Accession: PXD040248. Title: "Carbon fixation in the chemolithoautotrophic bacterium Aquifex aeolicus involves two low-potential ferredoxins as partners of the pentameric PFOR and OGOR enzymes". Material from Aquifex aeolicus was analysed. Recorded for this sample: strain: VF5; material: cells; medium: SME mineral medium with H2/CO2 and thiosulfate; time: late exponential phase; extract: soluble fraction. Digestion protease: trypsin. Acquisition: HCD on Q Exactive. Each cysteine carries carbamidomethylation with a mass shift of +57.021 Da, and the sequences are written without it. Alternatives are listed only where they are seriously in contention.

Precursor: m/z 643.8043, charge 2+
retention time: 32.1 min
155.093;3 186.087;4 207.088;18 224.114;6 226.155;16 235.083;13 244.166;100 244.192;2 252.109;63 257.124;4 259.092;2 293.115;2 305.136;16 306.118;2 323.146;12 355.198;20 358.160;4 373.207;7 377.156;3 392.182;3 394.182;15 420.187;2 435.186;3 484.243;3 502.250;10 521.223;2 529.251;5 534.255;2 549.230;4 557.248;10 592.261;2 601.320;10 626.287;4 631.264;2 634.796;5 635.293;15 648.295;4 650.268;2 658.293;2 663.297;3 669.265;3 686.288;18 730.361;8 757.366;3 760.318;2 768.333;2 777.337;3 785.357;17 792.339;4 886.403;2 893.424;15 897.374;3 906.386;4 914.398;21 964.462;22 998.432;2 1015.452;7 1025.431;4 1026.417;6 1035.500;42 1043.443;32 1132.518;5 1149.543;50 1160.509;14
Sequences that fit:
  HNAAYEVEEPK (prob. 0.99)
PTMs: none
Formula: C56H83N15O20
Backbone bonds with an ion: 9 of 10
Protein's organism: Aquifex aeolicus
Precursor neutral mass: 1285.594 Da
Order not shown by the fragments: P10-K11
Matched peaks: 244.17 y2, 252.11 b2, 1149.54 y10, 1035.50 y9, 1043.44 b9, 964.46 y8, 914.40 b8, 355.20 y3-H2O, 686.29 b6, 785.36 b7, 226.16 y2-H2O, 305.14 b3-H2O, 394.18 b4, 893.42 y7, 635.29 precursor-NH3^2+, 235.08 b2-NH3, 323.15 b3, 601.32 y5, 502.25 y4, 557.25 b5, 730.36 y6, 373.21 y3, 1015.45 a9, 224.11 a2, 1026.42 b9-NH3, 529.25 a5, 634.80 precursor-H2O^2+, 1132.52 y10-NH3, 257.12 NAA internal, 358.16 EVE internal, 186.09 NA internal, 1025.43 b9-H2O, 669.27 b6-NH3, 392.18 YEV internal, 484.24 y4-H2O, 377.16 b4-NH3, 435.19 AAYE internal, 897.37 b8-NH3, 757.37 a7, 768.33 b7-NH3, 420.19 NAAY internal, 259.09 EE internal, 306.12 b3-NH3, 886.40 a8, 293.12 YE internal, 658.29 a6, 521.22 YEVE internal